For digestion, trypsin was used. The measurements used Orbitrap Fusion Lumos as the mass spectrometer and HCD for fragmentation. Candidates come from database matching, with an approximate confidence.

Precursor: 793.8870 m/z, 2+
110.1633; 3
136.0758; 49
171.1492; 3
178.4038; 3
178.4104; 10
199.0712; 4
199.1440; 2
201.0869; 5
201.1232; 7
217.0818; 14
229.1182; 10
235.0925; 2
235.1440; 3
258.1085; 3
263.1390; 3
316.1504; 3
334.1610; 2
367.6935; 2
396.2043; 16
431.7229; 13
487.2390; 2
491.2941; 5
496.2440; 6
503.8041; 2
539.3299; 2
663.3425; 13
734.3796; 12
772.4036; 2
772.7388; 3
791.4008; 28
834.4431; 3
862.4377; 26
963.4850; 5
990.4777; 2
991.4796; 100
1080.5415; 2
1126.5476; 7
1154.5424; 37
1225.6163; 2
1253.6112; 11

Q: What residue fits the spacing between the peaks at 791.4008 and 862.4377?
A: The observed gap, 71.0369, agrees with the residue mass of alanine (A), 71.0371.

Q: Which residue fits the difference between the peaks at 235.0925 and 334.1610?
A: A difference of 99.0685 is observed; it matches valine (V), residue mass 99.0684.

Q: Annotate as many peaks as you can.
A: y2 +ES 235.0925, y3 +V 334.1610, b1 +(tmtpro)-W 491.2941, b3 +GD 663.3425, b4 +A 734.3796, b5 +G 791.4008, b6 +A 862.4377, b7 +E 991.4796, b8 +Y 1154.5424, b9 +V 1253.6112, y2-H2O 217.0818, y3-H2O 316.1504, a6 834.4431, a7 963.4850, a8 1126.5476, a9 1225.6163, int VV-CO 171.1492, int VV 199.1440, int AE 201.0869, int VE-CO 201.1232, int VE 229.1182, int YV-CO 235.1440, int GAE 258.1085, int YV 263.1390, Imm-Y 136.0758

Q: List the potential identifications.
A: (tmtpro)-WGDAGAEYVVES
ID confidence: 99%

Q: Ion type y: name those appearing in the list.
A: y2 and y3.

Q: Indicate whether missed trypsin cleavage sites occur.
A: The peptide contains none.

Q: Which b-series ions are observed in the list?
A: b1, b3, b4, b5, b6, b7, b8 and b9.